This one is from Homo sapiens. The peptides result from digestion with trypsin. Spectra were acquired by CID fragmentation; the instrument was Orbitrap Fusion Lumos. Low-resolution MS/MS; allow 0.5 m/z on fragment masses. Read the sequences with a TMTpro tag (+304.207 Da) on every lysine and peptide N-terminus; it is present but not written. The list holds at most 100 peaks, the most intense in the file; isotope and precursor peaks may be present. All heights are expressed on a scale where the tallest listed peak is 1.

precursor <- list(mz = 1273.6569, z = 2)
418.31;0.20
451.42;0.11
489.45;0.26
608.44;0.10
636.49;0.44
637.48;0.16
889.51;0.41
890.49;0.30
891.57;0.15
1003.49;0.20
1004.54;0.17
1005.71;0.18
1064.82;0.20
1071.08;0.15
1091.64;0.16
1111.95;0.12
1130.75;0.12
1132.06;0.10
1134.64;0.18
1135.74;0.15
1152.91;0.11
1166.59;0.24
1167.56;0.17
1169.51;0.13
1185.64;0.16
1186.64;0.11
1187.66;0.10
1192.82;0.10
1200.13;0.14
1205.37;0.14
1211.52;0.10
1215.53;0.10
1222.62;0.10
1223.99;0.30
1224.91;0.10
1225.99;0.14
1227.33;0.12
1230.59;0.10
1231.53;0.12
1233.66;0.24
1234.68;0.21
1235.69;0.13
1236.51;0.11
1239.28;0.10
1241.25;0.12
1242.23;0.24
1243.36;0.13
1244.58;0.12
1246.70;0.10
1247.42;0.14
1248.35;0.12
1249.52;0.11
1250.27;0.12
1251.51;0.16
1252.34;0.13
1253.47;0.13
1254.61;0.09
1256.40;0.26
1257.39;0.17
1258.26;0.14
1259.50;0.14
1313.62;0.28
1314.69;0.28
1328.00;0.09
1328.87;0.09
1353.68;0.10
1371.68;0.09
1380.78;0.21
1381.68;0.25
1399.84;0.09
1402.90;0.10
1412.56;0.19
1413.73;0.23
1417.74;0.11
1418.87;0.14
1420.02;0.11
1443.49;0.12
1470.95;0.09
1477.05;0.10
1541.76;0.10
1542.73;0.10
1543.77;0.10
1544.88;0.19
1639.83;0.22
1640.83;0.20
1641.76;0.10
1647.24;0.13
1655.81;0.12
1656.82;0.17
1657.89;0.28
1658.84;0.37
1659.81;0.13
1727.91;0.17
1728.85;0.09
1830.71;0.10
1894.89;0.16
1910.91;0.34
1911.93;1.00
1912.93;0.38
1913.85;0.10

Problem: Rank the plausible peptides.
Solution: IAFPSANEVFYNPVQEFNR, probability 0.99

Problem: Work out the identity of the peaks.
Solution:
  418.31 b1
  489.45 b2
  608.44 a3
  636.49 b3
  637.48 b3 M+1
  889.51 y7
  890.49 y7 M+1
  891.57 b6
  1003.49 y8
  1005.71 b7
  1134.64 b8
  1135.74 b8 M+1
  1166.59 y9
  1167.56 y9 M+1
  1233.66 b9
  1234.68 b9 M+1
  1313.62 y10
  1314.69 y10 M+1
  1380.78 b10
  1541.76 y12
  1542.73 y12 M+1
  1639.83 b12-H2O
  1655.81 y13
  1657.89 b12
  1910.91 y16

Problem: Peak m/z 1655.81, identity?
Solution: m/z 1655.81 corresponds to y13, i.e. the last 13 residues (NEVFYNPVQEFNR), charge 1+.

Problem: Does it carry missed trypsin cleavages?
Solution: No.